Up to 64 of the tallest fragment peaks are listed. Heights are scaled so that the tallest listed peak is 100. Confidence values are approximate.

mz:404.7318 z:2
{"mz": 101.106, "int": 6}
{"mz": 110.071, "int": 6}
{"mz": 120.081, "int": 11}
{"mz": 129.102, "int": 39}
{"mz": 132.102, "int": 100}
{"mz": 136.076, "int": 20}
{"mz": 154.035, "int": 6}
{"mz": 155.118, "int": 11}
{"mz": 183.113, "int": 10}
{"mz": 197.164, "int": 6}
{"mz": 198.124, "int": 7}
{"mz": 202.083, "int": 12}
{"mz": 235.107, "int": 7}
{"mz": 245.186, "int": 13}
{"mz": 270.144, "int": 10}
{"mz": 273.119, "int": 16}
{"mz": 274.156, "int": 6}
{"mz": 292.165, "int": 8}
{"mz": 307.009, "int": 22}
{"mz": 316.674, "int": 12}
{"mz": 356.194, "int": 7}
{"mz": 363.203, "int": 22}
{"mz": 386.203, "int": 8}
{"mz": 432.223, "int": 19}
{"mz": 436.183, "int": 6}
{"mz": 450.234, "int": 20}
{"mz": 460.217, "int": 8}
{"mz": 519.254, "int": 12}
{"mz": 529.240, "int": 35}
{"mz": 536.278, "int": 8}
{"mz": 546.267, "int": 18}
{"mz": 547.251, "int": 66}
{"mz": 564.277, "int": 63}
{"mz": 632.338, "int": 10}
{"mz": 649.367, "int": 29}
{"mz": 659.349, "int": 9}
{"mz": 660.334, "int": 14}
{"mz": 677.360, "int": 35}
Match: KYASNLL
ID confidence: 98%
Chemical formula: C37H61N9O11; Calculated monoisotopic mass: 807.4491 Da; Matched intensity: 70%; Backbone bonds with an ion: 5 of 6; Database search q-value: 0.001; Protein's organism: Homo sapiens; Measured neutral mass: 807.449 Da; Termini: one end was not made by the enzyme; Order not shown by the fragments: K1-Y2
Annotated peaks: 132.102 (y1); 245.186 (y2); 292.165 (b2); 363.203 (b3); 450.234 (b4); 564.277 (b5); 677.360 (b6); 274.156 (b2-H2O); 432.223 (b4-H2O); 546.267 (b5-H2O); 547.251 (b5-NH3); 659.349 (b6-H2O); 660.334 (b6-NH3); 101.106 (a1); 536.278 (a5); 649.367 (a6); 202.083 (internal SN); 235.107 (internal YA); 273.119 (internal ASN); 386.203 (internal ASNL); 436.183 (internal YASN); 136.076 (immonium Y)

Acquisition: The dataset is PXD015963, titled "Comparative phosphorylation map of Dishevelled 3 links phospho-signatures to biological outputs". Material from Homo sapiens was analysed. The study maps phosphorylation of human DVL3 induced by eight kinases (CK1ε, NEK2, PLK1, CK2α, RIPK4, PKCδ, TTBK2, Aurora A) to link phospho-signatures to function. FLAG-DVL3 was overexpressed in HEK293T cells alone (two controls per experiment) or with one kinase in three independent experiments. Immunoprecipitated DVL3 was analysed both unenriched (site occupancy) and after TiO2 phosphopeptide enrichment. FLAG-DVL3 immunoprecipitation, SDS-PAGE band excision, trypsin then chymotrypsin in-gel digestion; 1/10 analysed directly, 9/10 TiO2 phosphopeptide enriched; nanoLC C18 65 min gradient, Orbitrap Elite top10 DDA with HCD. Experimental condition: strain: HEK293T; material: cells, anti-FLAG immunoprecipitate (DVL3 gel band); genotype: FLAG-DVL3 overexpression; treatment: RIPK4 co-expression; extract: unenriched digest. Proteins were cut into peptides with trypsin. Spectra were acquired by HCD fragmentation; the instrument was LTQ Orbitrap Elite.